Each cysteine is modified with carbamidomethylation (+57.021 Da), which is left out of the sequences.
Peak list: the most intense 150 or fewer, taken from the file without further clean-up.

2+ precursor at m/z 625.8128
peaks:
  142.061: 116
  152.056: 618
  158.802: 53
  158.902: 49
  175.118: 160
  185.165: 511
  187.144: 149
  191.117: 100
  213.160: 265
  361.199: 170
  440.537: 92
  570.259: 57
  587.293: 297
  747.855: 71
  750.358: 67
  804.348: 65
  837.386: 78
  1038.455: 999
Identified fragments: 175.118 -> y1 | 361.199 -> y2 | 587.293 -> y4 | 750.358 -> y5 | 837.386 -> y6 | 1038.455 -> y8 | 213.160 -> b2 | 570.259 -> y4-NH3 | 185.165 -> a2
Best candidate: VLSNSYPEWR (prob. 99%)
Molecular formula: C57H83N15O17
Share of listed intensity explained: 67%
From protein: Bifunctional lysine-specific demethylase and histidyl-hydroxylase NO66 (jmjc-1, O01658)
Protein's organism: Caenorhabditis elegans
Measured neutral mass: 1249.611 Da
Residues whose order the peaks leave open: V1-L2, S3-N4, P7-E8

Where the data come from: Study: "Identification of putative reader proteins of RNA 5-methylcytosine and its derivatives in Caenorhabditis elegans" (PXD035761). The sample derives from Caenorhabditis elegans. Peptides were generated by digestion with trypsin. Spectra were acquired on Q Exactive. Fragments with a clear isotope pattern were recalculated as singly charged ions.